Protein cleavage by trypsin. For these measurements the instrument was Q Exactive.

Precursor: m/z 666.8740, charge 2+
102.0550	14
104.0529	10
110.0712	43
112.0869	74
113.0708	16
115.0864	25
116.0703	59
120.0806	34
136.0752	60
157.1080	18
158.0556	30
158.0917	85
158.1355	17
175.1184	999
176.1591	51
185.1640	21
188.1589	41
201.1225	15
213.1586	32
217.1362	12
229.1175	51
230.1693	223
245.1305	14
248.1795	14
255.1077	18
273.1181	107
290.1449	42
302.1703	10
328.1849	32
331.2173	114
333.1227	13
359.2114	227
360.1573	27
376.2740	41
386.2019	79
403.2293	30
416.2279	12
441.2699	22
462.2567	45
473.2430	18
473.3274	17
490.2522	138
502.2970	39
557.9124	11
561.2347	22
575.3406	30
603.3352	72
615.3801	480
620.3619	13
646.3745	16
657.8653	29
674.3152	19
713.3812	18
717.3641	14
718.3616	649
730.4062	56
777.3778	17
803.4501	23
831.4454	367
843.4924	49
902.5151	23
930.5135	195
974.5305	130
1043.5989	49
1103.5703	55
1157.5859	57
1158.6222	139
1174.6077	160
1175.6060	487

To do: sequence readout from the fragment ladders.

Precursor m/z 666.8740, charge 2+, neutral mass 1331.733 Da.

Take water plus a proton (19.018) as the start and read the y series from the C-terminus:
y1 175.1184: +156.1006 = R
y2 290.1449: +115.0265 = D
y3 403.2293: +113.0844 = L/I
y4 502.2970: +99.0677 = V
y5 615.3801: +113.0831 = L/I
y6 730.4062: +115.0261 = D
y7 843.4924: +113.0862 = L/I
y8 974.5305: +131.0381 = M
From the last y ion to the whole peptide (MH+): 358.21 = E with the terminal +229.16

b ladder from the N-terminus, baseline proton = 1.007:
b1 359.2114: +358.2041 = E with the terminal +229.16
b2 490.2522: +131.0408 = M
b3 603.3352: +113.0830 = L/I
b4 718.3616: +115.0264 = D
b5 831.4454: +113.0838 = L/I
b6 930.5135: +99.0681 = V
b7 1043.5989: +113.0854 = L/I
b8 1158.6222: +115.0233 = D
From the final b ion to the full peptide (MH+, water subtracted): 156.11 = R

The matched sequence, [TMT6plex]-EMIDLVLDR, has a theoretical mass of 1331.732 Da. Note that the steps do not separate L from I.

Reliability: high, 99%
Ions assigned:
- 175.1184: y1+
- 290.1449: y2+
- 403.2293: y3+
- 502.2970: y4+
- 615.3801: y5+
- 730.4062: y6+
- 843.4924: y7+
- 974.5305: y8+
- 359.2114: b1+
- 490.2522: b2+
- 603.3352: b3+
- 718.3616: b4+
- 831.4454: b5+
- 930.5135: b6+
- 1043.5989: b7+
- 1158.6222: b8+
- 157.1080: y1-H2O+
- 158.0917: y1-NH3+
- 273.1181: y2-NH3+
- 386.2019: y3-NH3+
- 713.3812: y6-NH3+
- 331.2173: a1+
- 462.2567: a2+
- 575.3406: a3+
- 803.4501: a5+
- 902.5151: a6+
- 657.8653: parent-H2O++
- 185.1640: internal LV-CO
- 201.1225: internal ID-CO
- 213.1586: internal LV
- 217.1362: internal MI-CO
- 229.1175: internal ID
- 245.1305: internal MI
- 328.1849: internal DLV
- 360.1573: internal MID
- 441.2699: internal IDLV
- 473.2430: internal MIDL
- 102.0550: immonium E
- 104.0529: immonium M
- 112.0869: immonium R-NH3
- 230.1693: cleaved tag